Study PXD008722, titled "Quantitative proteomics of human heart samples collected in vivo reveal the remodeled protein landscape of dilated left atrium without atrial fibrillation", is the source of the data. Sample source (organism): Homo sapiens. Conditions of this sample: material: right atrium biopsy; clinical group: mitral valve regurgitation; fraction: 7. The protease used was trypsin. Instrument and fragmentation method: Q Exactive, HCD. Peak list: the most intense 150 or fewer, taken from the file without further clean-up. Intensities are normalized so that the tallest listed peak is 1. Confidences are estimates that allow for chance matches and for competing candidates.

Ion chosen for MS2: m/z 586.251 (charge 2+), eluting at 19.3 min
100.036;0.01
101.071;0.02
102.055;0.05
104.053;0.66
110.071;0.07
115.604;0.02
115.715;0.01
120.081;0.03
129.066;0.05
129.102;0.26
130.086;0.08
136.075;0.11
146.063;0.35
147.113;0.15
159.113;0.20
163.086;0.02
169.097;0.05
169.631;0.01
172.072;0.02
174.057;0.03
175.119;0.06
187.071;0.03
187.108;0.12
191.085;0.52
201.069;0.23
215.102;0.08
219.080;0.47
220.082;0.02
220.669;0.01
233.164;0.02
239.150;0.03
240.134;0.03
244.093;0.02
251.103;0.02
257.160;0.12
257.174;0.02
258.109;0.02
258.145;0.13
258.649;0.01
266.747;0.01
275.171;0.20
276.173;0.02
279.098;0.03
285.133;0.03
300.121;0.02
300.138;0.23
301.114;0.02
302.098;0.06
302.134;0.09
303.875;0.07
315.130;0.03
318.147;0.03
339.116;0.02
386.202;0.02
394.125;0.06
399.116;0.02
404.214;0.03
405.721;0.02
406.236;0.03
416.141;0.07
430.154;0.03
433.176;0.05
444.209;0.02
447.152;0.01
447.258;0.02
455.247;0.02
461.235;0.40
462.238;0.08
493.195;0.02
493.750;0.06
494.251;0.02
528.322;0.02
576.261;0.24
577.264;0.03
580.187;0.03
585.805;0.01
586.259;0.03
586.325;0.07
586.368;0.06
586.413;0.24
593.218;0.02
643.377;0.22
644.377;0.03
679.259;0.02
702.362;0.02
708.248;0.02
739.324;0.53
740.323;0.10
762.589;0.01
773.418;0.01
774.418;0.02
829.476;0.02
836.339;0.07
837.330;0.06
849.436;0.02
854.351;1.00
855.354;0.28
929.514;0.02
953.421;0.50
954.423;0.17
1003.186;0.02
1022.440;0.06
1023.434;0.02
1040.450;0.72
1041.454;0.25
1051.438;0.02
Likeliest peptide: MSVDYN[Deamidated]GEQK, very high
Protein match: Inactive phospholipase C-like protein 1 (PLCL1, Q15111) | Species: Homo sapiens | Measured neutral mass: 1170.487 Da | Stretches of unproven order: none
Ion assignments: Q immonium 101.071, E immonium 102.055, M immonium 104.053, y1-H2O 129.102, y1-NH3 130.086, Y immonium 136.075, y1 147.113, internal SV-CO 159.113, internal SV-H2O 169.097, internal GE 187.071, internal SV 187.108, a2 191.085, b2-H2O 201.069, internal VD 215.102, b2 219.080, b2 isotope 220.082, internal DY-CO 251.103, y2-H2O 257.160, internal EQ 258.109, y2-NH3 258.145, y2 275.171, y2 isotope 276.173, internal DY 279.098, b3-H2O 300.138, internal N[Deamidated]GE 302.098, internal SVD 302.134, internal GEQ 315.130, b3 318.147, y3-H2O 386.202, internal DYN[Deamidated] 394.125, y3 404.214, internal N[Deamidated]GEQ 430.154, b4 433.176, y4-NH3 444.209, y4 461.235, y4 isotope 462.238, internal VDYN[Deamidated] 493.195, y5 576.261, y5 isotope 577.264, y6 739.324, y6 isotope 740.323, y7-H2O 836.339, y7-NH3 837.330, y7 854.351, y7 isotope 855.354, y8 953.421, y8 isotope 954.423, y9-H2O 1022.440, y9 1040.450, y9 isotope 1041.454